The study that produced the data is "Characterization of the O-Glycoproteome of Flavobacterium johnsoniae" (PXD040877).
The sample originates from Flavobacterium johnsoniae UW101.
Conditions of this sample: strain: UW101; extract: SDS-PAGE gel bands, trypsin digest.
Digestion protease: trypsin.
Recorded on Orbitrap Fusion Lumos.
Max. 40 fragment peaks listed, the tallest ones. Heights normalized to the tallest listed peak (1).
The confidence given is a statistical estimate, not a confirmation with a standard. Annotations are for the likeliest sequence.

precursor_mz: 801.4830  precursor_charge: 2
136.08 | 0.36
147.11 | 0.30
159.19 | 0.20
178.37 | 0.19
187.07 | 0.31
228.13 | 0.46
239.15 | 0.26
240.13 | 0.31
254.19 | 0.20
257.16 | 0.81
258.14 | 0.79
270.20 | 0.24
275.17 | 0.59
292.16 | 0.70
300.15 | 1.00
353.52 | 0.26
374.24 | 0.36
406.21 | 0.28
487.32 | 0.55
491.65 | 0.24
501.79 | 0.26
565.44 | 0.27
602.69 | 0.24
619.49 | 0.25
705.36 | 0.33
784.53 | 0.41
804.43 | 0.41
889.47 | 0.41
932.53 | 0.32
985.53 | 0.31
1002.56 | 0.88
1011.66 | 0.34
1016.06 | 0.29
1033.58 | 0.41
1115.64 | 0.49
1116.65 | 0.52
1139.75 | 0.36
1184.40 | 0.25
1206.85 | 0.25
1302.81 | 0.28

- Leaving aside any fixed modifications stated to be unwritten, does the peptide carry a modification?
  No, nothing to report.

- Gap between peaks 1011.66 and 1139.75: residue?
  The two peaks differ by 128.09; this matches lysine (K), residue mass 128.09.

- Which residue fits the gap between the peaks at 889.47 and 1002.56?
  Between the peaks lies a gap of 113.09, matching leucine or isoleucine (L/I), for which the residue mass is 113.08.

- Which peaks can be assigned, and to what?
  y1 +K = 147.11 | y2 +Q = 275.17 | y3 +V = 374.24 | y4 +L = 487.32 | y7 +ALI = 784.53 | y9 +NL = 1011.66 | y10 +K = 1139.75 | y11 +Y = 1302.81 | b2 +GE = 187.07 | b3 +I = 300.15 | b6 +YKN = 705.36 | b8 +LA = 889.47 | b9 +L = 1002.56 | b9²⁺ = 501.79 | b10 +I = 1115.64 | y2-H2O = 257.16 | y2-NH3 = 258.14 | b9-NH3 = 985.53 | int NL = 228.13 | int YK = 292.16 | int YKN = 406.21 | immonium Y = 136.08 | b10 isotope = 1116.65

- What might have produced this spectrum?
  GEIYKNLALILVQK, firm, 99%

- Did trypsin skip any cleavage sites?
  1, located after K5.

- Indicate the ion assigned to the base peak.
  m/z 300.15 is assigned as b3, that is, the first 3 residues (GEI), charge 1+.